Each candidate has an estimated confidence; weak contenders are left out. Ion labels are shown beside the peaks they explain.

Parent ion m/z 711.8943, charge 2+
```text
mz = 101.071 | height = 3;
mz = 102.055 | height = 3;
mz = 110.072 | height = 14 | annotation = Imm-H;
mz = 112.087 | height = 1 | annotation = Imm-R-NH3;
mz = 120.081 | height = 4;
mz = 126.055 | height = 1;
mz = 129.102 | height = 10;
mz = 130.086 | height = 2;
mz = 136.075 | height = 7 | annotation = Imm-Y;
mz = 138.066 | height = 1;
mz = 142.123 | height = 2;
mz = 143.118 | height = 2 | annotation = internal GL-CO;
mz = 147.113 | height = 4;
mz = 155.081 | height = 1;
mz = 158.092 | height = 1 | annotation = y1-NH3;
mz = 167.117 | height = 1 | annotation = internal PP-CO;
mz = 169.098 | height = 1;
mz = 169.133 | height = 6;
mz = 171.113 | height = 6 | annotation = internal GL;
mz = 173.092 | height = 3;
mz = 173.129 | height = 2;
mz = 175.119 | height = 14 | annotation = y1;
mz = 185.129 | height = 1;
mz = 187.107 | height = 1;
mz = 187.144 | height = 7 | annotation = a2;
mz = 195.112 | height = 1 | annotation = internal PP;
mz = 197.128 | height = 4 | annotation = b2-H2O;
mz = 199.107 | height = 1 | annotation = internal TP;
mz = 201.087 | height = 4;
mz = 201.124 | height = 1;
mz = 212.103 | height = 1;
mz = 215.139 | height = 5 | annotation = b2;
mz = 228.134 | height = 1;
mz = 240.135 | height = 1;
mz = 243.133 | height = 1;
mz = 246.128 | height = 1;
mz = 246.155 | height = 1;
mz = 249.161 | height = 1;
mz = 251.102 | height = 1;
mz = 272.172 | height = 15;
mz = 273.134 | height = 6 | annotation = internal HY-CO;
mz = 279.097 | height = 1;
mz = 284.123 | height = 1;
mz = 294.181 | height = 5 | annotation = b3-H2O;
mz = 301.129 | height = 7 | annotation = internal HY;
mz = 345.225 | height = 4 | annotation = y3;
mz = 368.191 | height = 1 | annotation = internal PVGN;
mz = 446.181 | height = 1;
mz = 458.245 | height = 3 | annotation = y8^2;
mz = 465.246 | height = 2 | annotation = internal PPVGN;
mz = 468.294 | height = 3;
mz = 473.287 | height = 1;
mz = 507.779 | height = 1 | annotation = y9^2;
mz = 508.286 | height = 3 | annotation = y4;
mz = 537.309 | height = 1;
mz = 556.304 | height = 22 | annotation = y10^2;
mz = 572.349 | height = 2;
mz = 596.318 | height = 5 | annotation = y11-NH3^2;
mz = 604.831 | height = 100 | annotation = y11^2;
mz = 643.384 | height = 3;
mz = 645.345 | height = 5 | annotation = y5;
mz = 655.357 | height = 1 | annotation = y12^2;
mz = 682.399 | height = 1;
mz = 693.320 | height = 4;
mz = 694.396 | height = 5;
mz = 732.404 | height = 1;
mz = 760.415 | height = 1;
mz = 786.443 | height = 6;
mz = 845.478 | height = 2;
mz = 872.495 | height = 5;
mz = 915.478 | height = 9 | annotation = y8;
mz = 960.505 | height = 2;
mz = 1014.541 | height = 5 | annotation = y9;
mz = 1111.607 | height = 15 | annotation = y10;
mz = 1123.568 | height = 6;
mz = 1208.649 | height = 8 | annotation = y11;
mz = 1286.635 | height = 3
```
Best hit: ITPPVGNVHYGLR - 0.99
Modifications: none
Calculated monoisotopic mass: 1421.7779 Da
Precursor mass error: -2.7 ppm
Explained intensity: 67%
Backbone bonds with an ion: 9 of 12
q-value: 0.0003
Observed mass: 1421.774 Da
Order not shown by the fragments: G6-V8, G11-L12

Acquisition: organism=Myxococcus xanthus DK 1622. Conditions of this sample: strain: DK1622 derivative. The protease used was trypsin. Note that the instrument was Q Exactive.